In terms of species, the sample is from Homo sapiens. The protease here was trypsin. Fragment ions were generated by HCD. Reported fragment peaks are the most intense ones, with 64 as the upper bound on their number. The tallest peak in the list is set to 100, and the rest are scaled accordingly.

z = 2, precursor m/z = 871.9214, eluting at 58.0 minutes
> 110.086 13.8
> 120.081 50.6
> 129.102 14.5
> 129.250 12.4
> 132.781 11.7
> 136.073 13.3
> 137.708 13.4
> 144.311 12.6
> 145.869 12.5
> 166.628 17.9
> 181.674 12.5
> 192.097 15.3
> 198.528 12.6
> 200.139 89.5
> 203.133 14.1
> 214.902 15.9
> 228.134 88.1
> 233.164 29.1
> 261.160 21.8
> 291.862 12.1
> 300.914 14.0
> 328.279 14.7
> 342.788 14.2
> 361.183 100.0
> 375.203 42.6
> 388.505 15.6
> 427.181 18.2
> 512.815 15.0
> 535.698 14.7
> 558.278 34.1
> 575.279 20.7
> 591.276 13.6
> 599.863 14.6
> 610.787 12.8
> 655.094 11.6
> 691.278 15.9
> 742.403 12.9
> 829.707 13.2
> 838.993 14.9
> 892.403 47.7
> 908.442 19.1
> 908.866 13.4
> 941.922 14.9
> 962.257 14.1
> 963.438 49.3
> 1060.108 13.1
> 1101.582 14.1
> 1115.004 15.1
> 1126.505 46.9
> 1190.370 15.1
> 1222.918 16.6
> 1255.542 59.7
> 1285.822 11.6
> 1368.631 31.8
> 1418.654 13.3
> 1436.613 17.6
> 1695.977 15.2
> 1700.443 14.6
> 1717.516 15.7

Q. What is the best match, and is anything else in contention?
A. NIFLQ[+0.9840]YASTEVDGER
Confidence: 0.99

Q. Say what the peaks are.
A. [(361.183, "y3"), (200.139, "a2"), (228.134, "b2"), (1255.542, "y11"), (120.081, "imm(F)"), (963.438, "y9"), (892.403, "y8"), (1126.505, "y10"), (375.203, "b3"), (1368.631, "y12"), (233.164, "int IF-CO"), (261.160, "int IF"), (575.279, "y5")]

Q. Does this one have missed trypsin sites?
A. No.

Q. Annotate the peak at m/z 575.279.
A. m/z: 575.279 | Ion: y5 | Description: the last 5 residues (VDGER), charge 1+